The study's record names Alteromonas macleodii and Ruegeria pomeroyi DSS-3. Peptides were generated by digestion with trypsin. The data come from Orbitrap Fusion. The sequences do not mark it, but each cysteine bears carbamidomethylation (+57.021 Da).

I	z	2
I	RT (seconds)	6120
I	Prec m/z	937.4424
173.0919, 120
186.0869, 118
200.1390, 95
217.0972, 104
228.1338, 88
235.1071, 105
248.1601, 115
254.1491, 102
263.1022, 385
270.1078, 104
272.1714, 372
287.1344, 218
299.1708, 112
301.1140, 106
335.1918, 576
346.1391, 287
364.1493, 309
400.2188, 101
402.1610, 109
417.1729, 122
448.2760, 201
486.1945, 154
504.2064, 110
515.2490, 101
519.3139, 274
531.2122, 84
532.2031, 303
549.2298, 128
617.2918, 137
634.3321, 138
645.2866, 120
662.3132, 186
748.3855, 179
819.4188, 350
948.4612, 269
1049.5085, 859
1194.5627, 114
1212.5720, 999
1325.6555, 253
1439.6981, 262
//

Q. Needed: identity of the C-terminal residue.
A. It is lysine (K).

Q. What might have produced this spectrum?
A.
* FDTANLYTEANDAISTK (confidence 99%)

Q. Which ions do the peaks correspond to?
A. 173.0919: internal TA | 186.0869: internal AN | 200.1390: internal NL-CO | 228.1338: internal NL | 235.1071: a2 | 248.1601: y2 | 263.1022: b2 | 287.1344: internal TAN | 299.1708: internal ANL | 301.1140: internal AND | 335.1918: y3 | 346.1391: b3-H2O | 364.1493: b3 | 400.2188: internal TANL | 402.1610: internal DTAN | 417.1729: b4-H2O | 448.2760: y4 | 519.3139: y5 | 532.2031: b5-NH3 | 549.2298: b5 | 645.2866: b6-NH3 | 662.3132: b6 | 748.3855: y7 | 819.4188: y8 | 948.4612: y9 | 1049.5085: y10 | 1194.5627: y11-H2O | 1212.5720: y11 | 1325.6555: y12 | 1439.6981: y13